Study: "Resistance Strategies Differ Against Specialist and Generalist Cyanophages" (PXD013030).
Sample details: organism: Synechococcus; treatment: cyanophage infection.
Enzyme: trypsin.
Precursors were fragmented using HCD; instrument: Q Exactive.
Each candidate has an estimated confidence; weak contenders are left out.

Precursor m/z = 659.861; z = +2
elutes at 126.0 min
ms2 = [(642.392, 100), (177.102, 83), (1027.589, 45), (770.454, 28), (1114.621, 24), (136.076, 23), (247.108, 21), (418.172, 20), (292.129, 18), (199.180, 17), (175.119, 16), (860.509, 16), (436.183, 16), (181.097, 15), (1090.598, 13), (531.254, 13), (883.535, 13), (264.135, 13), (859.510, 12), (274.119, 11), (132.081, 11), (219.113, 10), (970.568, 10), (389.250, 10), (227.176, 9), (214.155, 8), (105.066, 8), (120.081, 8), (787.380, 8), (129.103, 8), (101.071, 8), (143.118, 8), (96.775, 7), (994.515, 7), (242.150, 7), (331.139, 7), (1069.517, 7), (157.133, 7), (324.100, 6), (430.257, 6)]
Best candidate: [Carbamidomethyl]-FSGSLQPGVTLR [0.85]
Modifications: carbamidomethylation on the N-terminus
Elemental formula: C58H95N17O18
Calculated mass: 1317.7041 Da
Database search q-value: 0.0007
Order not shown by the fragments: P7-V9, T10-L11
Assignments: {"y_6": 642.392, "a_1": 177.102, "y_10": 1027.589, "y_7": 770.454, "y_11": 1114.621, "b_4-H2O": 418.172, "b_2": 292.129, "y_1": 175.119, "b_4": 436.183, "b_5-H2O": 531.254, "y_8": 883.535, "a_2": 264.135, "b_2-H2O": 274.119, "y_9": 970.568, "y_3": 389.250, "int(LQ-CO)": 214.155, "F immonium": 120.081, "Q immonium": 101.071, "int(LQ)": 242.150, "b_3-H2O": 331.139}